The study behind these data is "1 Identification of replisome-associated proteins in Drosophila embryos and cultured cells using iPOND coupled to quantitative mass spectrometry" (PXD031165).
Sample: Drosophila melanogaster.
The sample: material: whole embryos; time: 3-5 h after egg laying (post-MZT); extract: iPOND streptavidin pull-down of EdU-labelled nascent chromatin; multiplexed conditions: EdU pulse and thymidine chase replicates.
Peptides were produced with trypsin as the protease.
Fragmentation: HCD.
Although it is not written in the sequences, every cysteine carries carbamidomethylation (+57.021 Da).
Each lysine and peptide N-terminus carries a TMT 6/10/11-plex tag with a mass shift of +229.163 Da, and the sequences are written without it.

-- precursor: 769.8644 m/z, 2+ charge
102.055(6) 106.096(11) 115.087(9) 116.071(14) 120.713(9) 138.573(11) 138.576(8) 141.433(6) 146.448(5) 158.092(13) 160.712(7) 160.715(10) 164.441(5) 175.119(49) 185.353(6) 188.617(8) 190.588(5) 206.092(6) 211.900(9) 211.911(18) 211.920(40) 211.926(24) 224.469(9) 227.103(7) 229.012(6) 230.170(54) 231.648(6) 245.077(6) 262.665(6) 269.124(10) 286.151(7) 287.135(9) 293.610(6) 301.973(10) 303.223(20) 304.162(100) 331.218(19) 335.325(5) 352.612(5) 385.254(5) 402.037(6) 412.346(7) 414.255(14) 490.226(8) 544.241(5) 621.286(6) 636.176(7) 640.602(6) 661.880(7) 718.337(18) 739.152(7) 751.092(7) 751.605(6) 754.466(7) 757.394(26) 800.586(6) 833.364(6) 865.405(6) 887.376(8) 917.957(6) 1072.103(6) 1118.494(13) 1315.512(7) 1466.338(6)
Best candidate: TM[+15.9949]VEDVEADER
Estimated probability: 99%
Not ruled out: none in contention
Modified residues: oxidation on M2
Precursor error: +0.6 ppm
Share of listed intensity explained: 45%
Protein: DNA primase large subunit (Prim2, Q9VPH2)
Precursor neutral mass: 1537.714 Da
Residues whose order the peaks leave open: M2-E4, V6-E7, A8-D9
Marked peaks:
ion	m/z
Imm-E	102.06
y1-NH3	158.09
y1	175.12
whole tag	230.17
y2-H2O	286.15
y2-NH3	287.14
a1	303.22
y2	304.16
b1	331.22
b2-CH4SO	414.26
y4	490.23
y6	718.34
b5-CH4SO	757.39
y7	833.36